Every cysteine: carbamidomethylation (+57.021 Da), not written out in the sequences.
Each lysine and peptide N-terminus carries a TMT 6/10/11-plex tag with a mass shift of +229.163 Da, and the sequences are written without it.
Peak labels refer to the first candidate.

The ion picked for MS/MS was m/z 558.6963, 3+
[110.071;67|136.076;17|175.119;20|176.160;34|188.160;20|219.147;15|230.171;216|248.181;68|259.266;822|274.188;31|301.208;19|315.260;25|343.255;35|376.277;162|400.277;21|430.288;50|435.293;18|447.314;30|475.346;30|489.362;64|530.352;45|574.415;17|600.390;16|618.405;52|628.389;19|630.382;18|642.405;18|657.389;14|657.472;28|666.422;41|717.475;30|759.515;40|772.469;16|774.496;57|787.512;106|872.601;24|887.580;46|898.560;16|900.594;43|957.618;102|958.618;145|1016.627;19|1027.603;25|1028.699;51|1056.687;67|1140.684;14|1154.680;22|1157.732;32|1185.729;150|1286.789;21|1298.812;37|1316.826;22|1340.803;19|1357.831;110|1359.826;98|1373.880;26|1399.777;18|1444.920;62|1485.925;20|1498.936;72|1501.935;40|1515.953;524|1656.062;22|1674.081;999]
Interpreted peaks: 376.28: y1 | 489.36: y2 | 618.41: y3 | 717.48: y4 | 774.50: y5 | 887.58: y6 | 1016.63: y7 | 1373.88: y8 | 301.21: b1 | 787.51: b3 | 900.59: b4 | 957.62: b5 | 1056.69: b6 | 1185.73: b7 | 1298.81: b8 | 600.39: y3-H2O | 435.29: y6-H2O++ | 759.52: a3 | 872.60: a4 | 1157.73: a7 | 1674.08: precursor | 230.17: cleaved tag
Best match: AKELGVEIK (confidence 0.99)
Elemental formula: C68[13C]12H139N14[15N]3O20 | Calculated monoisotopic mass: 1673.0696 Da | Matched intensity: 45% | Cleavages seen: 8 of 8 | Protein: PTS system fructose-specific EIIABC component (fruA, P71012) | Location: 196-204 | Measured neutral mass: 1673.067 Da

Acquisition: Sample from Bacillus subtilis PY79. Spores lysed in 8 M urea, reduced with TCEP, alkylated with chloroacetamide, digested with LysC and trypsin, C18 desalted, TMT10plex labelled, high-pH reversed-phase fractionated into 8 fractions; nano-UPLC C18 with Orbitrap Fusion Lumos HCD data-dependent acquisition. Recorded for this sample: strain: PY79; material: mature spores; extract: high pH reversed-phase peptide fraction; fraction: 5. For digestion, trypsin was used.